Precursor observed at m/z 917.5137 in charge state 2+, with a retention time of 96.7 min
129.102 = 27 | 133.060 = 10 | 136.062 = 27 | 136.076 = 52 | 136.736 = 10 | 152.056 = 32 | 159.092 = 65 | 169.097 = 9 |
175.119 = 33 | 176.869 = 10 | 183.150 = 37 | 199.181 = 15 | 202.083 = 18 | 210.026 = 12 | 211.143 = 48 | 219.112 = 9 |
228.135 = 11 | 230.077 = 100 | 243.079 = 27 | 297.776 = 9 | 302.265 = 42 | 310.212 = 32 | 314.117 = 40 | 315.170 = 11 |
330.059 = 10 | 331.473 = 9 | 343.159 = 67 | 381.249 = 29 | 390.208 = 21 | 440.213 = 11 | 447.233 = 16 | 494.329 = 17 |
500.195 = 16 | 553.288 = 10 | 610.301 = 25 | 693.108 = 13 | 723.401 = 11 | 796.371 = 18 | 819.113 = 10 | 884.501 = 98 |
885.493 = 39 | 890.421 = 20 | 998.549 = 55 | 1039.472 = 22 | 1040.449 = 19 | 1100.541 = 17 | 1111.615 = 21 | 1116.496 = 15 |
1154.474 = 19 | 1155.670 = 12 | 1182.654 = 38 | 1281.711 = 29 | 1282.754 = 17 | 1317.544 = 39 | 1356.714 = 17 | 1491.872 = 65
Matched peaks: 230.077: b(2), 884.501: y(8), 343.159: b(3), 1491.872: y(14), 159.092: immonium W, 998.549: y(9), 211.143: int(IP), 1182.654: y(11), 183.150: int(IP-CO), 310.212: int(PIV), 1281.711: y(12), 381.249: int(PIVA), 129.102: y(1)-H2O, 1111.615: y(10), 202.083: a(2), 494.329: int(PIVAL), 447.233: y(3), 228.135: int(LN), 315.170: a(3), 440.213: b(4), 723.401: b(7), 553.288: b(5)
Call: NDIPIVALNPGGILNWK (secure)
Mods: none; Formula: C85H136N22O23; Error: -1.1 ppm; Bond coverage: 9 of 16; From protein: NADH:ubiquinone oxidoreductase complex I (Esi_0013_0187, D8LEE1); Residues: 437-453; Measured neutral mass: 1833.013 Da

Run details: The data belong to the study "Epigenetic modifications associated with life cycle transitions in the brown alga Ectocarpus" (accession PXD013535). Sampled organism(s): Ectocarpus siliculosus. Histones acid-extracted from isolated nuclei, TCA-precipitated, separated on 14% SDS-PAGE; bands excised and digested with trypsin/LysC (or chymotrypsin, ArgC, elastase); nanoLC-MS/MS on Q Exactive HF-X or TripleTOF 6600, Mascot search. The sample: strain: Ec32; material: histones from isolated nuclei; extract: acid-extracted histones, SDS-PAGE gel band, protease digest. Enzyme: trypsin. Measured on Q Exactive HF-X (HCD).